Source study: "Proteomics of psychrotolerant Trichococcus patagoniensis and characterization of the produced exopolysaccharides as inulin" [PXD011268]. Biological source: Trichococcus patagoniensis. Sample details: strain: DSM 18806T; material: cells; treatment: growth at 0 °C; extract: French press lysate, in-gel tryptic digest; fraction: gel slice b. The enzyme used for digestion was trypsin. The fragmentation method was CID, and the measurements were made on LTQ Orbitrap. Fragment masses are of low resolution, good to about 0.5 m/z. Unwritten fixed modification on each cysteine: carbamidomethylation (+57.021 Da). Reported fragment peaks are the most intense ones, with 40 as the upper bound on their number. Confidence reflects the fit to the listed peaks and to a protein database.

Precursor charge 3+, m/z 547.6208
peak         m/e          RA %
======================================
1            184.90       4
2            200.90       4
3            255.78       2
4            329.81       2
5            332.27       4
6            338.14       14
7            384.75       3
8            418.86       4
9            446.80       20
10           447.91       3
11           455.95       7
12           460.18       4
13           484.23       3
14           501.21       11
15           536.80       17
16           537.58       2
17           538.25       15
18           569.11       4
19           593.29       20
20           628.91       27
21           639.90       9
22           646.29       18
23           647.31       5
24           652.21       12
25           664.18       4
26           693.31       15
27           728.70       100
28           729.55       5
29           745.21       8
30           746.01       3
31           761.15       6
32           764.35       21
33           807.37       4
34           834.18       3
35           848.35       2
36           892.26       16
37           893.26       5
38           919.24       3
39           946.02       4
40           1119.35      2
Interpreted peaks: 338.14 y2; 807.37 y7; 501.21 y9^2; 536.80 y10^2; 593.29 y11^2; 628.91 y12^2; 693.31 y13^2; 728.70 y14^2; 764.35 y15^2; 184.90 b2; 455.95 b5; 569.11 b6; 834.18 b9; 652.21 b14^2
Plausible peptides:
#1 IAAEAIAGHPSAVDYR, very high, 99%
Mass error: +5.3 ppm | Explained intensity: 62% | Source protein: Dihydrolipoyl dehydrogenase (C8U37_101220, A0A2T5IRC5) | Residues: 332-347 | Neutral mass: 1639.841 Da